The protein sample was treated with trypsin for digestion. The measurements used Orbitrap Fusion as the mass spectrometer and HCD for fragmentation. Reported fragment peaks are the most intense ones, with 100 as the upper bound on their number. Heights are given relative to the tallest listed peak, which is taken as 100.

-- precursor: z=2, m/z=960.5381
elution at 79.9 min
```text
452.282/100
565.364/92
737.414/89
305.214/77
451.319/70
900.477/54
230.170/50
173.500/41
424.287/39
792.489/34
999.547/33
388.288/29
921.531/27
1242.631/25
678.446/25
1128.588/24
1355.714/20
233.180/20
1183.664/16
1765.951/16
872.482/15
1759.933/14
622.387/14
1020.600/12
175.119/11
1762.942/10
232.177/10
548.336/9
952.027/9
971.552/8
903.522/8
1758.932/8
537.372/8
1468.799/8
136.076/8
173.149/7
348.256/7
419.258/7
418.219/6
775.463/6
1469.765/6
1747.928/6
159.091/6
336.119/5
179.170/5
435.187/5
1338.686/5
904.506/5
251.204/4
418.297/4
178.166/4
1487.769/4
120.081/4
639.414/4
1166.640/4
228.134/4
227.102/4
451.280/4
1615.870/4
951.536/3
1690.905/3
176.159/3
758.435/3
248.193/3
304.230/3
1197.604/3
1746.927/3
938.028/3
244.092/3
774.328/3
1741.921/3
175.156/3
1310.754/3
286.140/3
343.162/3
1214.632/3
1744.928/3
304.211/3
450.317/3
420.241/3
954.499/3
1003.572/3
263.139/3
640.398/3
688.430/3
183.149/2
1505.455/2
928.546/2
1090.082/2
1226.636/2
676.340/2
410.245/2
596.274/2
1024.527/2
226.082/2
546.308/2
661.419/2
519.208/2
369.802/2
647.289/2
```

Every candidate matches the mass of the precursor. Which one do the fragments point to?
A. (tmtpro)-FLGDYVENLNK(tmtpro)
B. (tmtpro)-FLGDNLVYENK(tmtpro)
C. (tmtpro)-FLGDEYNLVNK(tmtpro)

Option A: (tmtpro)-FLGDYVENLNK(tmtpro). How many b and y ions does each candidate match? 17 for A, 9 for B and 9 for C.

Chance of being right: 0.99
Fragment matches: [(120.081, "F immonium"), (136.076, "Y immonium"), (226.082, "int(EN-H2O)"), (228.134, "int(NL)"), (244.092, "int(EN)"), (263.139, "int(YV)"), (286.140, "int(LGD)"), (305.214, "whole tag"), (336.119, "int(GDY)"), (343.162, "int(VEN)"), (424.287, "a1+"), (435.187, "int(GDYV)"), (451.319, "y1+"), (452.282, "b1+"), (537.372, "a2+"), (548.336, "y2-NH3+"), (565.364, "b2+"), (622.387, "b3+"), (661.419, "y3-NH3+"), (678.446, "y3+"), (737.414, "b4+"), (775.463, "y4-NH3+"), (792.489, "y4+"), (872.482, "a5+"), (900.477, "b5+"), (903.522, "y5-H2O+"), (904.506, "y5-NH3+"), (921.531, "y5+"), (951.536, "parent-H2O++"), (952.027, "parent-NH3++"), (971.552, "a6+"), (999.547, "b6+"), (1003.572, "y6-NH3+"), (1020.600, "y6+"), (1128.588, "b7+"), (1166.640, "y7-NH3+"), (1183.664, "y7+"), (1214.632, "a8+"), (1242.631, "b8+"), (1338.686, "b9-NH3+"), (1355.714, "b9+"), (1468.799, "y10+"), (1469.765, "b10+")]